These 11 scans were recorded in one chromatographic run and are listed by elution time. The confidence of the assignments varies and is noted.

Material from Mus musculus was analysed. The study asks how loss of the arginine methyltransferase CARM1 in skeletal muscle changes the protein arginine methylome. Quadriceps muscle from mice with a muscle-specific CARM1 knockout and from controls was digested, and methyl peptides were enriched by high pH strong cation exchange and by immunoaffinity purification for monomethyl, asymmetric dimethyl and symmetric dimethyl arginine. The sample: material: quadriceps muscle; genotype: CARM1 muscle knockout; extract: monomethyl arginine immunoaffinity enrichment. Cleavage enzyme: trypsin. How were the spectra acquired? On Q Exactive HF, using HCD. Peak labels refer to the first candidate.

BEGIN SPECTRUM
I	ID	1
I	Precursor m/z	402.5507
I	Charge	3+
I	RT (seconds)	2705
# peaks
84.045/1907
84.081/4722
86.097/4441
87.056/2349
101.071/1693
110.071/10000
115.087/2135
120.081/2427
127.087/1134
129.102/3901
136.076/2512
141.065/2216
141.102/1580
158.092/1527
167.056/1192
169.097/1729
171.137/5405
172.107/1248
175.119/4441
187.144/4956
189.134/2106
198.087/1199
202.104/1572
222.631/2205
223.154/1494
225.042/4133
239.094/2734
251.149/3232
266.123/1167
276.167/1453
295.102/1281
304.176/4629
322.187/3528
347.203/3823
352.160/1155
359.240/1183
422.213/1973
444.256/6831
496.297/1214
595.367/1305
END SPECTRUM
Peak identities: [(189.134, "y(1) +R[+14.0157]"), (276.167, "y(2) +S"), (347.203, "y(3) +A"), (444.256, "y(4) +P"), (222.631, "y(4)^2"), (251.149, "b(2) +HL"), (322.187, "b(3) +A"), (172.107, "y(1)-17"), (304.176, "b(3)-18"), (223.154, "a(2)"), (141.102, "internal AP-28"), (169.097, "internal AP"), (86.097, "imm. L/I"), (87.056, "imm. N"), (110.071, "imm. H")]
Suggested sequence: HLAPTGNAPASR[+14.0157]
Match confidence: 0.85
Formula: C51H84N18O16; Mass error: -0.8 ppm

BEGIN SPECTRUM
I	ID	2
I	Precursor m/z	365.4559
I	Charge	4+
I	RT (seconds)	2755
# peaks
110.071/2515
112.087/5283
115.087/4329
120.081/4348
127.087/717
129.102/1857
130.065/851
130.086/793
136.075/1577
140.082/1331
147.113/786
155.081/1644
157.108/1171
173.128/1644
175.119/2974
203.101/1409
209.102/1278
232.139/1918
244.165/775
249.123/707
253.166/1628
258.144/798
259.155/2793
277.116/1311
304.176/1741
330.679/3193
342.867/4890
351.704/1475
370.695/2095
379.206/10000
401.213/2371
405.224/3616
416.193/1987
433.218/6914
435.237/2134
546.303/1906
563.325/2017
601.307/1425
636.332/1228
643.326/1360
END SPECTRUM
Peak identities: [(175.119, "y(1) +R"), (232.139, "y(2) +G"), (330.679, "y(7)^2"), (379.206, "y(8)^2 +P"), (342.867, "y(10)^3 +LR"), (304.176, "b(2) +RF"), (433.218, "b(3) +E"), (546.303, "b(4) +L"), (351.704, "b(5)^2 +R"), (157.108, "y(1)-18"), (643.326, "y(7)-17"), (370.695, "y(8)-17^2"), (416.193, "b(3)-17"), (405.224, "a(3)"), (127.087, "internal PG-28"), (155.081, "internal PG"), (249.123, "internal FE-28"), (277.116, "internal FE"), (112.087, "imm. R-17"), (120.081, "imm. F")]
Suggested sequence: RFELRPGSGGR[+14.0157]GR
Match confidence: 0.80

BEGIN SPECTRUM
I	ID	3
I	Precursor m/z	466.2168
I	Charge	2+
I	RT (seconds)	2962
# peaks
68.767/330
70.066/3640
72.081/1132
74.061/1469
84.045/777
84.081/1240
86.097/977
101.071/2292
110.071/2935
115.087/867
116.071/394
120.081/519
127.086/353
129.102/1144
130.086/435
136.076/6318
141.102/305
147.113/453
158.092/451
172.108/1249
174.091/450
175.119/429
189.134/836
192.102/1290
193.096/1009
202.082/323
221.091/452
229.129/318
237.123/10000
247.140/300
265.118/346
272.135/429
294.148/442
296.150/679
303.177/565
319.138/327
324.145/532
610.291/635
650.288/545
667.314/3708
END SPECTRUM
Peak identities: [(189.134, "y(1) +R[+14.0157]"), (303.177, "y(3) +GG"), (610.291, "y(6) +GSY"), (667.314, "y(7) +G"), (265.118, "b(2) +TY"), (172.108, "y(1)-17"), (229.129, "y(2)-17"), (650.288, "y(7)-17"), (74.061, "a(1)"), (237.123, "a(2)"), (193.096, "internal YG-28"), (202.082, "internal GGS"), (221.091, "internal YG"), (136.076, "imm. Y")]
Suggested sequence: TYGGSYGGR[+14.0157]
Match confidence: 0.85
Formula: C40H58N12O14; Mass error: -0.5 ppm

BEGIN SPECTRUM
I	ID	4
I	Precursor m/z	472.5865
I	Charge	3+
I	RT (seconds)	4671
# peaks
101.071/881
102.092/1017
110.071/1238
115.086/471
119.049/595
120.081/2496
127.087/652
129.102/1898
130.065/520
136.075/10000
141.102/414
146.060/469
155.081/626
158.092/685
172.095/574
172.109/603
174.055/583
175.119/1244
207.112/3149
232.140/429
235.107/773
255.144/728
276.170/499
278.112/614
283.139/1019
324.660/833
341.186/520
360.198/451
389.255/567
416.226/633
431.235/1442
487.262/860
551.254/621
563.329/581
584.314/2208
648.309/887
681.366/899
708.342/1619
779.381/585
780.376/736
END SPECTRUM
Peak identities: nothing assigned
Suggested sequence: no confident match

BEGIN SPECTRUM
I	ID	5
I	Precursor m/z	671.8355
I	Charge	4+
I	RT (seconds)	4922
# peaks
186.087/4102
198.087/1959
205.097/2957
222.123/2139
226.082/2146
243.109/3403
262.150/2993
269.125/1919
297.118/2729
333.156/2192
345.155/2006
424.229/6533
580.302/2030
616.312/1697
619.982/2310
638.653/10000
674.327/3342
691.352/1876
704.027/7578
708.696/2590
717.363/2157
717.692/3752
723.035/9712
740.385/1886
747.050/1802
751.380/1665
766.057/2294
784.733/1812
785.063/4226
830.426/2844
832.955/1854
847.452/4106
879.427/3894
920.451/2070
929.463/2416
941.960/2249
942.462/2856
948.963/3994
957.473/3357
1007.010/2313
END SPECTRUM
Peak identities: [(847.452, "y(8)"), (424.229, "y(8)^2"), (580.302, "y(12)^2"), (674.327, "y(14)^2 +GM"), (957.473, "y(20)^2"), (638.653, "y(20)^3"), (1007.010, "y(21)^2 +V"), (704.027, "y(22)^3 +P"), (723.035, "y(23)^3 +G"), (784.733, "y(26)^3 +GGA"), (205.097, "b(2) +FG"), (333.156, "b(3) +Q"), (830.426, "y(8)-17"), (920.451, "y(19)-17^2"), (948.963, "y(20)-17^2"), (186.087, "internal GQ"), (243.109, "internal GQG"), (785.063, "y(26)^3 13C")]
Suggested sequence: FGQGGAGPVGGQGPR[+14.0157]GMGPGTPAGYGR[+14.0157]GR
Match confidence: 0.30

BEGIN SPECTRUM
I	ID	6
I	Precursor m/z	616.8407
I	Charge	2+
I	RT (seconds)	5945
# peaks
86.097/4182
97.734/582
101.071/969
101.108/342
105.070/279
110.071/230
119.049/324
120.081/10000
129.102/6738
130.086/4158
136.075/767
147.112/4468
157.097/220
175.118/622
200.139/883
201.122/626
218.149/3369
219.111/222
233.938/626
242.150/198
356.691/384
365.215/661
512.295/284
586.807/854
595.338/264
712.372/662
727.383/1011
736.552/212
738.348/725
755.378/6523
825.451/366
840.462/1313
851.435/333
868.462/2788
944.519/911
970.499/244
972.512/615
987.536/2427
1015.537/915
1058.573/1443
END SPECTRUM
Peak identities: [(147.112, "y(1) +K"), (218.149, "y(2) +A"), (365.215, "y(3) +F"), (512.295, "b(4)"), (755.378, "b(7) +GGE"), (868.462, "b(8) +L"), (1015.537, "b(9) +F"), (129.102, "y(1)-18"), (130.086, "y(1)-17"), (200.139, "y(2)-18"), (201.122, "y(2)-17"), (738.348, "b(7)-17"), (851.435, "b(8)-17"), (727.383, "a(7)"), (840.462, "a(8)"), (987.536, "a(9)"), (219.111, "internal FA"), (86.097, "imm. L/I"), (101.071, "imm. Q"), (101.108, "imm. K"), (120.081, "imm. F")]
Suggested sequence: [+57.0215]-LQGRGGELFAK
Match confidence: 0.65
Could also be: LQGRGGE[+57.0215]LFAK, probability 0.10

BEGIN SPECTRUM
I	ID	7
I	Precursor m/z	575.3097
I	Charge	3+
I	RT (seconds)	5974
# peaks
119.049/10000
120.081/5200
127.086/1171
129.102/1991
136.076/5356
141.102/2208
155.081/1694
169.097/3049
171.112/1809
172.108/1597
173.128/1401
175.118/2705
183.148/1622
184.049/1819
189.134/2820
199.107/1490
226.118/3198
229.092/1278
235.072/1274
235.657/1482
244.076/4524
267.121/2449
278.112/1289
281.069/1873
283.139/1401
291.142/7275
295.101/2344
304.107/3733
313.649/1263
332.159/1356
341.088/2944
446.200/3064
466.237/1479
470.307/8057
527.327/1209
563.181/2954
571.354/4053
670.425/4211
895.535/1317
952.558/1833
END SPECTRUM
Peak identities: [(189.134, "y(1) +R[+14.0157]"), (470.307, "y(4) +PLA"), (235.657, "y(4)^2"), (571.354, "y(5) +T"), (670.425, "y(6) +V"), (895.535, "y(8) +PQ"), (952.558, "y(9) +G"), (226.118, "b(3) +GAP"), (172.108, "y(1)-17"), (283.139, "internal GPQ"), (332.159, "internal PAY"), (446.200, "internal PAYN"), (136.076, "imm. Y")]
Suggested sequence: GAPAYNPTGPQVTPLAR[+14.0157]
Match confidence: 0.40

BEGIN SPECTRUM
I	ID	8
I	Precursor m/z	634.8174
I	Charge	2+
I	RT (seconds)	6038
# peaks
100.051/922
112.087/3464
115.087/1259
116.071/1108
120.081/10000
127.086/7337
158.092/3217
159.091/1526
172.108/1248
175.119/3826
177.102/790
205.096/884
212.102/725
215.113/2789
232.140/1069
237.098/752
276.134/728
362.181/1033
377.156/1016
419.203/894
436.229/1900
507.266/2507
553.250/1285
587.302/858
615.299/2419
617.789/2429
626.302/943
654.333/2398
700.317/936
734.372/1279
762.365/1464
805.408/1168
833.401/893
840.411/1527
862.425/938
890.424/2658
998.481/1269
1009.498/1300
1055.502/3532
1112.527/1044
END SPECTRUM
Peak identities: [(175.119, "y(1) +R"), (232.140, "y(2) +G"), (436.229, "y(4) +GF"), (507.266, "y(5) +A"), (654.333, "y(6) +F"), (840.411, "y(7) +W"), (998.481, "y(9) +GT"), (1055.502, "y(10) +G"), (615.299, "b(5)"), (762.365, "b(6) +F"), (833.401, "b(7) +A"), (890.424, "b(8) +G"), (158.092, "y(1)-17"), (215.113, "y(2)-17"), (362.181, "y(3)-17"), (419.203, "y(4)-17"), (587.302, "a(5)"), (734.372, "a(6)"), (805.408, "a(7)"), (862.425, "a(8)"), (626.302, "prec-17^2"), (177.102, "internal GF-28"), (205.096, "internal GF"), (276.134, "internal FAG"), (112.087, "imm. R-17"), (120.081, "imm. F"), (159.091, "imm. W")]
Suggested sequence: [+57.0215]-RGGTWFAGFGR
Match confidence: 0.75

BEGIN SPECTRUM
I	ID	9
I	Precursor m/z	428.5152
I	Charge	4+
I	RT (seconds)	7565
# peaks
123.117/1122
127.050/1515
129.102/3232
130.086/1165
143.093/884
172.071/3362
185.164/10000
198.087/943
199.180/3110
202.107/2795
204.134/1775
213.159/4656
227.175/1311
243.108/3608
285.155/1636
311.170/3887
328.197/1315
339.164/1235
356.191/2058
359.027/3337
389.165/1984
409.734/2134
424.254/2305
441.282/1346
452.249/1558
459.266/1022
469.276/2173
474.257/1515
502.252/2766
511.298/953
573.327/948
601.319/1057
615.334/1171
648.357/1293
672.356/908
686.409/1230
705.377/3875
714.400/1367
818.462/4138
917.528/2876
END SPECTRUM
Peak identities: [(204.134, "y(2) +GK"), (511.298, "y(4) +H[+57.0215]L"), (648.357, "y(5) +H"), (705.377, "y(6) +G"), (818.462, "y(7) +L"), (409.734, "y(7)^2"), (917.528, "y(8) +V"), (459.266, "y(8)^2"), (227.175, "b(2) +LL"), (469.276, "b(5) +GNA"), (129.102, "y(1)-18"), (130.086, "y(1)-17"), (452.249, "b(5)-17"), (199.180, "a(2)"), (441.282, "a(5)"), (424.254, "prec-17^4"), (243.108, "internal GNA"), (285.155, "internal LGN"), (356.191, "internal LGNA"), (389.165, "internal GHH[+57.0215]"), (502.252, "internal LGHH[+57.0215]")]
Suggested sequence: LLGNAIVIVLGHH[+57.0215]LGK
Match confidence: 0.70

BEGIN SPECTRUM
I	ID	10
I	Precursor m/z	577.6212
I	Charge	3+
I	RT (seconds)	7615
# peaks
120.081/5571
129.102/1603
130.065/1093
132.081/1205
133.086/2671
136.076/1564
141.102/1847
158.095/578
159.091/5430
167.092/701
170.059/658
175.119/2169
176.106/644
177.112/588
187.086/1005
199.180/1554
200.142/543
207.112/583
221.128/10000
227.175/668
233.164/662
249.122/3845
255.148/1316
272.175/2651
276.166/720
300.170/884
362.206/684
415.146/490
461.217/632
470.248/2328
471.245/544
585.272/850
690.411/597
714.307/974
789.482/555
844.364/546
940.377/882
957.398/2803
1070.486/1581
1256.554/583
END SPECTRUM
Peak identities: [(175.119, "y(1) +R"), (276.166, "y(2) +T"), (470.248, "y(3) +H[+57.0215]"), (585.272, "y(4) +D"), (714.307, "y(5) +E"), (957.398, "y(7) +NE"), (1070.486, "y(8) +I"), (1256.554, "y(9) +W"), (249.122, "b(2) +TF"), (362.206, "b(3) +L"), (158.095, "y(1)-17"), (940.377, "y(7)-17"), (221.128, "a(2)"), (199.180, "internal LI-28"), (227.175, "internal LI"), (272.175, "internal IW-28"), (300.170, "internal IW"), (120.081, "imm. F"), (159.091, "imm. W")]
Suggested sequence: TFLIWINEEDH[+57.0215]TR
Match confidence: 0.75

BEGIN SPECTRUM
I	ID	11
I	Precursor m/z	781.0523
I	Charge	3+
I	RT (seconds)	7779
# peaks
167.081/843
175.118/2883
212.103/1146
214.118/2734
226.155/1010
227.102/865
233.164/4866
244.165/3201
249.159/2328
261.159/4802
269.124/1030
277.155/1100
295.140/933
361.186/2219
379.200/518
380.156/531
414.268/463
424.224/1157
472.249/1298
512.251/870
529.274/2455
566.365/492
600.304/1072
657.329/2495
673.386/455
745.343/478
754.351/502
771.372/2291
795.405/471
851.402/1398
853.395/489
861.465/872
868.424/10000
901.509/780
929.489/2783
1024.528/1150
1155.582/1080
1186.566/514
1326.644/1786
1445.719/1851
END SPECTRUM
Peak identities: [(175.118, "y(1) +R"), (472.249, "y(4) +PAE"), (529.274, "y(5) +G"), (600.304, "y(6) +A"), (657.329, "y(7) +G"), (771.372, "y(8) +N"), (868.424, "y(9) +P"), (1186.566, "y(13)"), (929.489, "b(10)"), (1155.582, "b(12) +PE"), (1326.644, "b(15) +GGG"), (512.251, "y(5)-17"), (754.351, "y(8)-17"), (851.402, "y(9)-17"), (212.103, "internal PN"), (227.102, "internal PE"), (233.164, "internal LF-28"), (261.159, "internal LF"), (269.124, "internal PNG")]
Suggested sequence: [+57.0215]-GLFLGRGGGGPEGGGFPNGAGPAER
Match confidence: 0.30